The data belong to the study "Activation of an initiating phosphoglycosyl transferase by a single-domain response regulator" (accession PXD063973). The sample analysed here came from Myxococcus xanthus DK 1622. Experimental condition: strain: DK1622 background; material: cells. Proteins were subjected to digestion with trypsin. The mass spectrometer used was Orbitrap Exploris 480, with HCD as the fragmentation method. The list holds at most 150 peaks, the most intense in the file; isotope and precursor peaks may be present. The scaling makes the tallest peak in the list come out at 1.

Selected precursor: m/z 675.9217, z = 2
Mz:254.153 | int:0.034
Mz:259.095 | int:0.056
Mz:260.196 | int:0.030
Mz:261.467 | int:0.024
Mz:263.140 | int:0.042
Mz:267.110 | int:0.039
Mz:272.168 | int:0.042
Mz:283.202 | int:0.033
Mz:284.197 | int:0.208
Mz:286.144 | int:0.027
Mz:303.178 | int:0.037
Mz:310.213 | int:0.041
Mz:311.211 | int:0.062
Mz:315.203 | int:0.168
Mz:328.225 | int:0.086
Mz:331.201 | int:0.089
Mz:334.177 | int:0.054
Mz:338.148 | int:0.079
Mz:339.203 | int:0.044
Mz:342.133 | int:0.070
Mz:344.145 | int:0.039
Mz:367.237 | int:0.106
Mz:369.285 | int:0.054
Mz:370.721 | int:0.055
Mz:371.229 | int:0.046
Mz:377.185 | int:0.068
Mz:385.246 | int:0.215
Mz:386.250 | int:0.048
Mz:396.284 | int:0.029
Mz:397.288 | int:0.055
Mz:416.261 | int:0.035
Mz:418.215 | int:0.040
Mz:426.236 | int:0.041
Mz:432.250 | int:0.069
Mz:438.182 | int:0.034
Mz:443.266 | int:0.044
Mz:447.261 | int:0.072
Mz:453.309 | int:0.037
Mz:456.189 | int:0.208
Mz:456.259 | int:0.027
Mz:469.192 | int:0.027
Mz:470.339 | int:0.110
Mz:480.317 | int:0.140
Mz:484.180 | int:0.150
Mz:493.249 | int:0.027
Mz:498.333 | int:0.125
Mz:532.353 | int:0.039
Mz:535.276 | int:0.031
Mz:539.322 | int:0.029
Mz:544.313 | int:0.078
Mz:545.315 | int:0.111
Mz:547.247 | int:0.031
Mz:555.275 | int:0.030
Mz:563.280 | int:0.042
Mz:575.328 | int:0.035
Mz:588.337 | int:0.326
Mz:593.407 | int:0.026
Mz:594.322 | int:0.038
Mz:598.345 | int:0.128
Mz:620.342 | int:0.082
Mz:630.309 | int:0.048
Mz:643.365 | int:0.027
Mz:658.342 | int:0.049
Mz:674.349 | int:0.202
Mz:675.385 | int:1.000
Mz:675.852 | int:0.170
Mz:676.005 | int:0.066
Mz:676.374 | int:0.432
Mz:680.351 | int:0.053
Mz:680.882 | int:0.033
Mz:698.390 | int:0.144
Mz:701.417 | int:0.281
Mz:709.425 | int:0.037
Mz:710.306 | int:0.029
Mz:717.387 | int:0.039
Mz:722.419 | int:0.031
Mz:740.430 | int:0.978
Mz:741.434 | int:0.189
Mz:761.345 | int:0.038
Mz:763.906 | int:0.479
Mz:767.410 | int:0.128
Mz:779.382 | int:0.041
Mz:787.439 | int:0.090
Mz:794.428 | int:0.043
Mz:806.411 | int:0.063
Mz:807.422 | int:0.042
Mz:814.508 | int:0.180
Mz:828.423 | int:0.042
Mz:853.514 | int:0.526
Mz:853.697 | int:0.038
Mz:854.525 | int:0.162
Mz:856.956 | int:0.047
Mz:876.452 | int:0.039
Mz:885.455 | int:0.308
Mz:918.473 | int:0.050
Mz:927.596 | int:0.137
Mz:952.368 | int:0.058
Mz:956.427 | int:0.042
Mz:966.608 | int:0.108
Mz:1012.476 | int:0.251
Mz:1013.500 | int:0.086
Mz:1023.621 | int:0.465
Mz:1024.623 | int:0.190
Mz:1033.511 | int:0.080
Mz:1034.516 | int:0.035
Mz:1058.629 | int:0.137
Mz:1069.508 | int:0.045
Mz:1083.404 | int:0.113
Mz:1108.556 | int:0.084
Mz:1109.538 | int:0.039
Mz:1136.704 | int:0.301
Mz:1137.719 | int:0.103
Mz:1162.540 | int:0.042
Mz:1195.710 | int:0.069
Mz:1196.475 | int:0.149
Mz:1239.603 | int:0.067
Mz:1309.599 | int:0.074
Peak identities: 284.197 (int. LLG), 310.213 (b3-H2O), 315.203 (y3), 328.225 (b3), 367.237 (b4-H2O), 370.721 (y8++), 385.246 (b4), 386.250 (b4 isotope), 426.236 (y5-NH3), 443.266 (y5), 470.339 (a5), 480.317 (b5-H2O), 498.333 (b5), 544.313 (y6), 593.407 (b6-H2O), 722.419 (y8-H2O), 740.430 (y8), 741.434 (y8 isotope), 853.514 (y9), 854.525 (y9 isotope), 966.608 (y10), 1023.621 (y11), 1024.623 (y11 isotope), 1136.704 (y12)
Match: TLLGILPVTGAPAK
Conf.: 99%
Next best: n/a
Chemical formula: C63H111N15O17
Theoretical neutral mass: 1349.8282 Da
Error: +0.5 ppm
Intensity explained: 34%
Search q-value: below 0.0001
Protein: Iron ABC transporter, ATP-binding protein (MXAN_0772, Q1DE85)
Position in protein: 255-268
Protein's organism: Myxococcus xanthus
Precursor neutral mass: 1349.829 Da
Residues the ladder does not order: T1-L2, P7-V8, G10-A11, P12-K14